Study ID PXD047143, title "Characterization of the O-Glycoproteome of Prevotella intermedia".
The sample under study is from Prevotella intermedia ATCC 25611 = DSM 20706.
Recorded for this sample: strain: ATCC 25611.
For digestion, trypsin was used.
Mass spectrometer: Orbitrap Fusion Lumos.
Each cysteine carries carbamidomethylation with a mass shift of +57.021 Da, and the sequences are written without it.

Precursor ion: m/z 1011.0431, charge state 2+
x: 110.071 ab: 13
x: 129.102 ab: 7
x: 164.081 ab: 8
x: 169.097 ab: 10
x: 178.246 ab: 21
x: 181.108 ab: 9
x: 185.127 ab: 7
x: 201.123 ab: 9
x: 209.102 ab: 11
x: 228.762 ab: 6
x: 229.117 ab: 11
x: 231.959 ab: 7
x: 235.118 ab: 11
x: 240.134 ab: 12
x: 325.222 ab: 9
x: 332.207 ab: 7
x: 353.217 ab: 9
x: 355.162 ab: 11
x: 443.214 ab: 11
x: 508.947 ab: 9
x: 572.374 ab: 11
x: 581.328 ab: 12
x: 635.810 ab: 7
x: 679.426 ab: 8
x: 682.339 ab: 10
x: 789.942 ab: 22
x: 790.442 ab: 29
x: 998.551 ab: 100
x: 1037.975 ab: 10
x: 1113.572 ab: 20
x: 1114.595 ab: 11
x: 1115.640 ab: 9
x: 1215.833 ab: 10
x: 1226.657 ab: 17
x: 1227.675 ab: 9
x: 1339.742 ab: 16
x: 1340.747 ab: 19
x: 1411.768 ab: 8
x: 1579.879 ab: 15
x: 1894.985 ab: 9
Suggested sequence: IDVDPAALLDPSNKFHLR [very likely]
Modified residues: none
Elemental formula: C91H145N25O27
Monoisotopic mass: 2020.0742 Da
Mass error: -1.2 ppm
Matched intensity: 61%
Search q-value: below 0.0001
Interpreted peaks: 110.071 is immonium H, 169.097 is internal PA, 185.127 is internal AL, 201.123 is a2+, 229.117 is b2+, 240.134 is internal PAA, 353.217 is internal PAAL, 355.162 is internal DPAA, 443.214 is b4+, 581.328 is internal PAALLD, 682.339 is b7+, 789.942 is y14++, 790.442 is y14++ isotope, 998.551 is y8+, 1113.572 is y9+, 1226.657 is y10+, 1339.742 is y11+, 1340.747 is y11+ isotope